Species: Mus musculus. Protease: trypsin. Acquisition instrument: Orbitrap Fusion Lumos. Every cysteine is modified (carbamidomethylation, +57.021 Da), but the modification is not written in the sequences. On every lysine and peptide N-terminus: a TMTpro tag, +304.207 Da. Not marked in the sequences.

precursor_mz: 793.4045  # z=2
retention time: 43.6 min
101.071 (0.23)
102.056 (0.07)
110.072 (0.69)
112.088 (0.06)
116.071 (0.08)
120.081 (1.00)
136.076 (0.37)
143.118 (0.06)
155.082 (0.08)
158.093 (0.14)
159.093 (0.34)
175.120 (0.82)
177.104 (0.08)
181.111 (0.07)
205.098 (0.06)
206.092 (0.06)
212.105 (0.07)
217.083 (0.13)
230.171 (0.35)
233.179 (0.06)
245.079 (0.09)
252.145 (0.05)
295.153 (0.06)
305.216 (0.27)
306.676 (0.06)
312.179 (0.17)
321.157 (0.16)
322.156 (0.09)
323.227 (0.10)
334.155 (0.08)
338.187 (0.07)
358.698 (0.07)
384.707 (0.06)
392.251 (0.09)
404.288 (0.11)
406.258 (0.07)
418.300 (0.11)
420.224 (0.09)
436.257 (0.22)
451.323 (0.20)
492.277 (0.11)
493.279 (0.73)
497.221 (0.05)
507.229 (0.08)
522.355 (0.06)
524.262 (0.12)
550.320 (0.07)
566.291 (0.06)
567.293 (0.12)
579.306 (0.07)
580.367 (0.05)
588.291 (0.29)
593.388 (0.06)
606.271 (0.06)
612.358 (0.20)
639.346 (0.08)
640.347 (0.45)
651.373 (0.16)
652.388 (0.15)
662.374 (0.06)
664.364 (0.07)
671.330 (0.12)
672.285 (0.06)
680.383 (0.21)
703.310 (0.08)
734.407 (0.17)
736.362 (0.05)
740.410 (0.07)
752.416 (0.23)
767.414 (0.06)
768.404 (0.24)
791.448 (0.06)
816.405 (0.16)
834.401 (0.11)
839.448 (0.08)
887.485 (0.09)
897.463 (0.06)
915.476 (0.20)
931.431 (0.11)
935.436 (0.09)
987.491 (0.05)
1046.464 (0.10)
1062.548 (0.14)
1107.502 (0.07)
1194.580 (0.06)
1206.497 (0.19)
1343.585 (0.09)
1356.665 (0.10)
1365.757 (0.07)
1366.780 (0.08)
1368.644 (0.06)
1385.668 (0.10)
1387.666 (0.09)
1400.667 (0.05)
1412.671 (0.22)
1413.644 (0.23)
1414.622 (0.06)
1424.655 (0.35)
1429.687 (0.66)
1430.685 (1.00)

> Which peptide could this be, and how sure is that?
SSATTYFWYR, 0.99

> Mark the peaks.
{"R-NH3 immonium": 112.09, "F immonium": 120.08, "Y immonium": 136.08, "y1-NH3": 158.09, "W immonium": 159.09, "y1": 175.12, "whole tag": 305.22, "y2-NH3": 321.16, "y2": 338.19, "b1": 392.25, "internal YFW": 497.22, "y3-NH3": 507.23, "y3": 524.26, "b3": 550.32, "b4": 651.37, "y4": 671.33, "b5-H2O": 734.41, "b5": 752.42, "y5": 834.40, "a6": 887.49, "b6-H2O": 897.46, "b6": 915.48, "y6": 935.44, "b7": 1062.55, "y9": 1194.58}